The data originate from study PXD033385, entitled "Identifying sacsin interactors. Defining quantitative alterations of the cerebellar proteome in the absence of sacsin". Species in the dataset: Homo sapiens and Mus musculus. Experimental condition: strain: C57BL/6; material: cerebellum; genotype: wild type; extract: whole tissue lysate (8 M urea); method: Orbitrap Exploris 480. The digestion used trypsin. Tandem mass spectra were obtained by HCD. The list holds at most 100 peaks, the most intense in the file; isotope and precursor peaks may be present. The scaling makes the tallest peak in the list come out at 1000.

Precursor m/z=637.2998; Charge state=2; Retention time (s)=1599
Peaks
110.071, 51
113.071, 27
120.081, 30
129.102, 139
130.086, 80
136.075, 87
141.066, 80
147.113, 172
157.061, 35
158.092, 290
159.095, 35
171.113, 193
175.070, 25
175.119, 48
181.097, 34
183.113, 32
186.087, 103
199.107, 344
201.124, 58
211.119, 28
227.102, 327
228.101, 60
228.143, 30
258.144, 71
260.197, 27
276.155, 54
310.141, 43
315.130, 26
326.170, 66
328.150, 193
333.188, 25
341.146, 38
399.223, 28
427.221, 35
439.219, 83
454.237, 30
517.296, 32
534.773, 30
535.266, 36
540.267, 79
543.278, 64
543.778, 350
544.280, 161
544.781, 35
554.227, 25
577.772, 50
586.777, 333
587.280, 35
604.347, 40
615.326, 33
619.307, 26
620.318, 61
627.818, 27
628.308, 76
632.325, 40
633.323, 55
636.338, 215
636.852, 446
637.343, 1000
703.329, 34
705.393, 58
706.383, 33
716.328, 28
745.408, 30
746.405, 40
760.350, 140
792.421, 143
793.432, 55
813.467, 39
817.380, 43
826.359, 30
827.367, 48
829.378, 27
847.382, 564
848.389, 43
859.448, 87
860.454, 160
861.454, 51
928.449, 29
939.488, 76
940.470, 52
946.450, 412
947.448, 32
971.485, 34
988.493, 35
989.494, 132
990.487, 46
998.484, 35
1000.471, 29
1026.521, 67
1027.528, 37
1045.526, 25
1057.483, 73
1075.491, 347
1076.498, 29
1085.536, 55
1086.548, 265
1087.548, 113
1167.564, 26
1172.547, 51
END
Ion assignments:
- 147.113: y1
- 276.155: y2
- 439.219: y3
- 540.267: y4
- 703.329: y5
- 760.350: y6
- 847.382: y7
- 946.450: y8
- 1075.491: y9
- 1172.547: y10
- 586.777: y10(2+)
- 199.107: b2
- 328.150: b3
- 427.221: b4
- 129.102: y1-H2O
- 130.086: y1-NH3
- 258.144: y2-H2O
- 829.378: y7-H2O
- 928.449: y8-H2O
- 1057.483: y9-H2O
- 577.772: y10-H2O(2+)
- 181.097: b2-H2O
- 310.141: b3-H2O
- 716.328: b7-H2O
- 171.113: a2
- 399.223: a4
- 227.102: internal PE
- 326.170: internal PEV
- 136.075: Imm-Y
- 587.280: y10(2+) 13C
- 848.389: y7 13C
- 947.448: y8 13C
- 1076.498: y9 13C
Call: TPEVSGYTYEK (secure, 99%)
Molecular formula: C57H84N12O21
Share of listed intensity explained: 43%
Cleavages seen: 10 of 10
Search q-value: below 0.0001
Protein: Microtubule-associated protein 1B (Map1b, P14873)
Protein's organism: Mus musculus